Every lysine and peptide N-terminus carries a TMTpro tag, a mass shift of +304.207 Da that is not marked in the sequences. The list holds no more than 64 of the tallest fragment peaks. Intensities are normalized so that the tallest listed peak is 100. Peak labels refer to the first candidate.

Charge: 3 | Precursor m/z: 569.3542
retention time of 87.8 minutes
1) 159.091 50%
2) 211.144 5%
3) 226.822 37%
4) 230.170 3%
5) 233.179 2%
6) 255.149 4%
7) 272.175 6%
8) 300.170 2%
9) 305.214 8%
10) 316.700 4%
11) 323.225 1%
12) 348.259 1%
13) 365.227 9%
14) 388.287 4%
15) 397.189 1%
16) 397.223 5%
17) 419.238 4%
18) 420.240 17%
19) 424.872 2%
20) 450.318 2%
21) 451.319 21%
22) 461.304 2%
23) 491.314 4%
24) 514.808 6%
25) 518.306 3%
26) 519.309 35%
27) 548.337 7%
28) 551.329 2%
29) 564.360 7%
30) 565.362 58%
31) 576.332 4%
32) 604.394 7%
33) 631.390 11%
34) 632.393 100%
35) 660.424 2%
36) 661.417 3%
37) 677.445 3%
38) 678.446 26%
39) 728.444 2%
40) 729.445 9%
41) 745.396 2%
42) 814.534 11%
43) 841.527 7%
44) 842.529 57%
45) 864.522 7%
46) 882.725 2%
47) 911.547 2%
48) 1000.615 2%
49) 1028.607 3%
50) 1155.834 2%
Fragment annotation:
m/z 451.319: y1
m/z 565.362: y2
m/z 678.446: y3
m/z 864.522: y4
m/z 420.240: b1
m/z 519.309: b2
m/z 632.393: b3
m/z 729.445: b4
m/z 842.529: b5
m/z 1028.607: b6
m/z 548.337: y2-NH3
m/z 661.417: y3-NH3
m/z 491.314: a2
m/z 604.394: a3
m/z 814.534: a5
m/z 1000.615: a6
m/z 211.144: internal LP
m/z 272.175: internal LW-CO
m/z 300.170: internal LW
m/z 397.223: internal PLW
m/z 159.091: imm W
m/z 305.214: tag ion
Leading candidate: DVLPLWLNK
Match confidence: 0.99
Also possible: nothing close
Modifications: only the fixed ones
Elemental formula: C69[13C]14H134N14[15N]4O19
Calculated mass: 1705.0424 Da
Bond coverage: 8 of 8
Protein: Mannose-6-phosphate isomerase (manA, Q6MJ64)
Observed mass: 1705.041 Da
Stretches of unproven order: none

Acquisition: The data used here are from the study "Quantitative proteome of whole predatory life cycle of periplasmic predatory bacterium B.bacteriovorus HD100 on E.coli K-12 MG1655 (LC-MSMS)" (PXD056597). The sample analysed here came from Bdellovibrio bacteriovorus HD100. Sample details: strain: HD100 and K-12 MG1655; material: cell pellet; genotype: wild type; medium: Ca/HEPES buffer. Enzyme: trypsin. Instrument | Orbitrap Fusion Lumos.